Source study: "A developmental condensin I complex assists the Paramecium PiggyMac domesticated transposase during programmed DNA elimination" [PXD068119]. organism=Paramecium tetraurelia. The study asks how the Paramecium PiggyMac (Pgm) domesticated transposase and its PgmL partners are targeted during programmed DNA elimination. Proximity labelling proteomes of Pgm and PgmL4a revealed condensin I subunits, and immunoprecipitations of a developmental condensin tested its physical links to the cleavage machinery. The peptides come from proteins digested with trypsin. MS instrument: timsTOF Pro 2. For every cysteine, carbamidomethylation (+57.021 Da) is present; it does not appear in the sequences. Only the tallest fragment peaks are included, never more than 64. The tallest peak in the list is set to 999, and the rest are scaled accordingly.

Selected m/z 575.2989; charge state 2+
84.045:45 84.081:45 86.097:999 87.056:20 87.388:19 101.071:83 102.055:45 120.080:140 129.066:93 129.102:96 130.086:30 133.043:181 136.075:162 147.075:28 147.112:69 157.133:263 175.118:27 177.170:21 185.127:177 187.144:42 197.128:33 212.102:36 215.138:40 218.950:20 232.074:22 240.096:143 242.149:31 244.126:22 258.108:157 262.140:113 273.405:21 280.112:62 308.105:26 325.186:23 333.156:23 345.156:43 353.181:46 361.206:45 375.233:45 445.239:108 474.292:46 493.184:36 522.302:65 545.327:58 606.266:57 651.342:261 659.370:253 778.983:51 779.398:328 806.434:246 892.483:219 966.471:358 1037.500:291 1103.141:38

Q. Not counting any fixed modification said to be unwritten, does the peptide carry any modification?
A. No.

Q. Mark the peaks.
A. [(84.045, "immonium E-H2O"), (86.097, "immonium L/I"), (101.071, "immonium Q"), (102.055, "a1"), (120.080, "immonium F"), (175.118, "y1"), (240.096, "b2-H2O"), (242.149, "internal QI"), (258.108, "b2"), (353.181, "b3-H2O"), (375.233, "y3"), (522.302, "y4"), (651.342, "y5"), (779.398, "y6"), (892.483, "y7")]

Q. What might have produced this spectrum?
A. EQIQEFLSR
Assignment confidence: 99%

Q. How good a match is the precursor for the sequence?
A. m/z (calc) = 575.2986; error = +0.6 ppm.